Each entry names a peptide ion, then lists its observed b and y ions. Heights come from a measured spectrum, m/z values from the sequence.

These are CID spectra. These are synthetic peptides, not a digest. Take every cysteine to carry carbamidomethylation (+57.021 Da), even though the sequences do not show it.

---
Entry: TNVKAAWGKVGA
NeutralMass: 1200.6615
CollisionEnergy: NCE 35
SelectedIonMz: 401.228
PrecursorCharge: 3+
mz: [147.076, 216.098, 216.134, 246.145, 257.653, 293.171, 309.174, 315.166, 344.692, 374.240, 386.211, 431.261, 443.261, 444.259, 478.769, 493.793, 514.298, 550.814, 556.814, 585.336, 617.341, 688.378, 759.415]
I: [2, 24, 24, 3, 2, 6, 21, 7, 2, 5, 98, 43, 3, 16, 3, 100, 1, 26, 9, 7, 9, 1, 2]
ion: ["y2", "b2", "y5^2", "y3", "b5^2", "b6^2", "y6^2", "b3", "y7^2", "y4", "b7^2", "y5", "b4", "y9^2", "b9^2", "y10^2", "b5", "y11^2", "b11^2", "b6", "y6", "y7", "y8"]

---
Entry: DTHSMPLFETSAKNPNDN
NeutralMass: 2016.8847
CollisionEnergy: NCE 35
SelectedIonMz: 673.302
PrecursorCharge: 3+
mz: [217.082, 221.090, 248.088, 335.137, 351.164, 354.141, 362.131, 386.683, 430.199, 441.173, 459.183, 465.213, 480.723, 529.734, 545.244, 572.213, 573.226, 580.258, 618.778, 623.774, 659.293, 669.266, 701.321, 723.340, 723.847, 772.358, 780.362, 782.350, 789.367, 828.888, 859.390, 885.909, 901.412, 929.419, 943.423, 960.438, 1058.461, 1089.481, 1159.509, 1236.549, 1246.541, 1317.578, 1445.673]
I: [1, 1, 4, 1, 2, 2, 1, 1, 3, 2, 28, 5, 11, 17, 9, 17, 44, 38, 8, 62, 27, 1, 43, 67, 67, 60, 100, 13, 5, 10, 21, 20, 9, 9, 97, 10, 9, 1, 5, 1, 1, 6, 1]
ion: ["b2", "b4^2", "y2", "b6^2", "y6^2", "b3", "y3", "y7^2", "y8^2", "b4", "y4", "b8^2", "y9^2", "b9^2", "y10^2", "b5", "y5", "b10^2", "y11^2", "b11^2", "b12^2", "b6", "y6", "b13^2", "y13^2", "y7", "b14^2", "b7", "y14^2", "b15^2", "y8", "b16^2", "y16^2", "b8", "b17^2", "y9", "b9", "y10", "b10", "y11", "b11", "b12", "b13"]

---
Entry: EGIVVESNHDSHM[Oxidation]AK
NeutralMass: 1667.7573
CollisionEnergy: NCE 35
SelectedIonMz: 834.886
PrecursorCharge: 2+
mz: [300.155, 365.185, 399.224, 483.238, 498.292, 502.244, 584.267, 586.243, 589.276, 627.335, 685.312, 704.303, 714.367, 726.315, 761.833, 828.410, 955.405, 965.469, 1042.437, 1080.496, 1167.528, 1171.480, 1270.548, 1304.587, 1369.616, 1451.622, 1522.659]
I: [11, 18, 23, 7, 15, 13, 5, 10, 75, 14, 81, 34, 9, 45, 100, 2, 27, 34, 85, 78, 11, 78, 50, 19, 12, 2, 9]
ion: ["b3", "y3", "b4", "b9^2", "b5", "y4", "b11^2", "y10^2", "y5", "b6", "y12^2", "y6", "b7", "b13^2", "b14^2", "b8", "y8", "b9", "y9", "b10", "b11", "y10", "y11", "b12", "y12", "b13", "b14"]

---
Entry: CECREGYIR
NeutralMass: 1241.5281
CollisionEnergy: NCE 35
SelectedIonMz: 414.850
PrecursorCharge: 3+
mz: [175.119, 226.137, 288.203, 290.081, 303.610, 319.169, 368.131, 397.219, 450.111, 451.266, 477.235, 508.288, 534.716, 541.756, 606.212, 637.330, 735.255, 792.276, 793.432, 955.340]
I: [3, 1, 9, 7, 3, 1, 4, 23, 1, 9, 100, 11, 1, 21, 1, 3, 1, 1, 1, 1]
ion: ["y1", "y3^2", "y2", "b2", "b4^2", "y5^2", "b5^2", "y6^2", "b3", "y3", "y7^2", "y4", "b8^2", "y8^2", "b4", "y5", "b5", "b6", "y6", "b7"]

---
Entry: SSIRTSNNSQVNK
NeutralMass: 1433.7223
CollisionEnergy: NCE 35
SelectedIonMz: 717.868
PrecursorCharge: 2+
mz: [261.156, 360.224, 430.715, 444.257, 474.231, 488.283, 538.260, 545.304, 574.294, 575.315, 587.794, 630.836, 632.336, 644.816, 674.352, 689.358, 746.379, 803.401, 860.422, 890.433, 947.454, 991.480, 1075.513, 1147.581, 1174.581, 1288.624]
I: [16, 10, 3, 20, 8, 2, 10, 5, 13, 16, 15, 22, 21, 11, 8, 19, 16, 1, 29, 8, 18, 15, 54, 17, 100, 35]
ion: ["y2", "y3", "b8^2", "b4", "b9^2", "y4", "b10^2", "b5", "y10^2", "y5", "b11^2", "y11^2", "b6", "b12^2", "y12^2", "y6", "b7", "y7", "b8", "y8", "b9", "y9", "b10", "y10", "b11", "b12"]